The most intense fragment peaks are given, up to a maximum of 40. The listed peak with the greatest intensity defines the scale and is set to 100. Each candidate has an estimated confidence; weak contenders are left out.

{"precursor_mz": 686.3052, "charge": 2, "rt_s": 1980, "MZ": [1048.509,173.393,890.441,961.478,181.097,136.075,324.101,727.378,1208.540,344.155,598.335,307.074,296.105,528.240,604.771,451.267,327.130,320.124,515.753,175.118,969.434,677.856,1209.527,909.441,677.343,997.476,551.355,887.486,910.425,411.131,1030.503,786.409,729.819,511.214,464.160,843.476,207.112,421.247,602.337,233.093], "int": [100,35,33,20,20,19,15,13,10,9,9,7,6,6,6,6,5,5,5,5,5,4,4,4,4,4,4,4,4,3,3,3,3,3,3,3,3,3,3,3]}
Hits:
1) YC(+57.02)SAYEFYIR (prob. 99%)
Modifications: carbamidomethylation on C2
Precursor error: -0.5 ppm
Cleavages seen: 8 of 9
From protein: DUF403 domain-containing protein (FEAC_01600, A0A0D8FY23)
Precursor neutral mass: 1370.596 Da
Residues whose order the peaks leave open: Y8-I9
Peaks accounted for: 136.075 (imm Y), 175.118 (y1), 296.105 (a2), 324.101 (b2), 411.131 (b3), 451.267 (y3), 464.160 (b4-H2O), 515.753 (y8-H2O^2), 598.335 (y4), 604.771 (y9^2), 727.378 (y5), 890.441 (y6), 961.478 (y7), 1030.503 (y8-H2O), 1048.509 (y8), 1208.540 (y9)

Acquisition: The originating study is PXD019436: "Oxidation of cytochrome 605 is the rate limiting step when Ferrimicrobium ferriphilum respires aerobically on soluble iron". Derived from Ferrimicrobium acidiphilum DSM 19497. Experimental condition: run type: fraction series; strain: DSM 19497; material: cells; fraction: basic reverse phase fraction 10. The proteins underwent trypsin digestion. Instrument and fragmentation method: Orbitrap Fusion, HCD.